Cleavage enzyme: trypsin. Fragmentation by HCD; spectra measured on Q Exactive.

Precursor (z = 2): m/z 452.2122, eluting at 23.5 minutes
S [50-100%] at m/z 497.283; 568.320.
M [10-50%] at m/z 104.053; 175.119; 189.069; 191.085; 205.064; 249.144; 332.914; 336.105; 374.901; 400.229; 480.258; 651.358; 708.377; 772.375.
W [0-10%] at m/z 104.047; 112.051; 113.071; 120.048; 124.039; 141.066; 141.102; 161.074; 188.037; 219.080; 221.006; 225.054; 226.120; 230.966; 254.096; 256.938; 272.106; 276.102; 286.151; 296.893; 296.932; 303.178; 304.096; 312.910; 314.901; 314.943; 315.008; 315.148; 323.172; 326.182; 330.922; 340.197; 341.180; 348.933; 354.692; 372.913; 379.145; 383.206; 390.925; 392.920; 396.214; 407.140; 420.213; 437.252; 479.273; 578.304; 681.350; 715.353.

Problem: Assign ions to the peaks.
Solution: 175.119 is y1, 303.178 is y2, 400.229 is y3, 497.283 is y4, 249.144 is y4(2+), 568.320 is y5, 715.353 is y6, 772.375 is y7, 189.069 is b2, 336.105 is b3, 407.140 is b4, 286.151 is y2-NH3, 383.206 is y3-NH3, 479.273 is y4-H2O, 480.258 is y4-NH3, 651.358 is y6-CH4SO, 708.377 is y7-CH4SO, 272.106 is b3-CH4SO, 161.074 is a2, 379.145 is a4, 420.213 is parent-CH4SO(2+), 191.085 is internal-M(+15.99)A-CO, 205.064 is internal-GM(+15.99), 219.080 is internal-M(+15.99)A, 226.120 is internal-PQ, 276.102 is internal-GM(+15.99)A, 323.172 is internal-PPQ, 104.053 is M immonium

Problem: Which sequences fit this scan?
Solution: MGM(+15.99)APPQR (98%)